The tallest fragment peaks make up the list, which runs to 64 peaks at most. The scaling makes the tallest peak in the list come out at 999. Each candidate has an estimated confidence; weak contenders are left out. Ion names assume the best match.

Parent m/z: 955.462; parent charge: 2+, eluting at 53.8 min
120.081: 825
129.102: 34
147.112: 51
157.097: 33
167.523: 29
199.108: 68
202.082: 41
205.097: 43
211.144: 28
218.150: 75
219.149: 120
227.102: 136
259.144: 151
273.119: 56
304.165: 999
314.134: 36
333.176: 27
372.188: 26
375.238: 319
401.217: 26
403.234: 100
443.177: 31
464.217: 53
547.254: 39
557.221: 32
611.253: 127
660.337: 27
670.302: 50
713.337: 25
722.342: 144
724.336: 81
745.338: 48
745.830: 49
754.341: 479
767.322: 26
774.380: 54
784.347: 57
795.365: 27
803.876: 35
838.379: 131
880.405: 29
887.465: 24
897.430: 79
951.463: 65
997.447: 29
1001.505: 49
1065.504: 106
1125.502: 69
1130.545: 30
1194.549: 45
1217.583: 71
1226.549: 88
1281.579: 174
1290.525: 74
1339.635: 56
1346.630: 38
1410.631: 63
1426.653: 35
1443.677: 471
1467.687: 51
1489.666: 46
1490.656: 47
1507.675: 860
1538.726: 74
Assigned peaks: 304.165 is b3; 1507.675 is y13; 120.081 is Imm-F; 754.341 is y13 2+; 1443.677 is y13-CH4SO; 375.238 is a4; 1281.579 is y11; 722.342 is y13-CH4SO 2+; 227.102 is internal-PE; 838.379 is y7; 611.253 is y5; 1065.504 is y9; 403.234 is b4; 724.336 is y6; 218.150 is y2; 1217.583 is y11-CH4SO; 199.108 is internal-PE-CO; 951.463 is y8; 1410.631 is y12; 774.380 is y7-CH4SO; 464.217 is y4; 147.112 is y1; 670.302 is internal-PESENL; 745.830 is y13-NH3 2+; 1001.505 is y9-CH4SO; 745.338 is y13-H2O 2+; 1490.656 is y13-NH3; 1489.666 is y13-H2O; 1194.549 is y10; 205.097 is internal-GF; 547.254 is y5-CH4SO; 1346.630 is y12-CH4SO; 314.134 is internal-PES; 803.876 is y14 2+; 129.102 is a2; 157.097 is b2; 557.221 is internal-PESEN; 443.177 is internal-PESE; 1130.545 is y10-CH4SO; 660.337 is y6-CH4SO; 333.176 is y3; 795.365 is y14-NH3 2+; 401.217 is internal-GFVP; 887.465 is y8-CH4SO
Assignment: VGFVPESENLNIM(+15.99)MDAK (confidence 0.85)
Mods: oxidation on M13
Formula: C82H132N20O28S2
Share of listed intensity explained: 85%
Residues whose order the peaks leave open: V1-G2

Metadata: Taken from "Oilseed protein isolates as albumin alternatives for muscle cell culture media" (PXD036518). Peptides were generated by digestion with trypsin. Instrument: Orbitrap Exploris 480, HCD.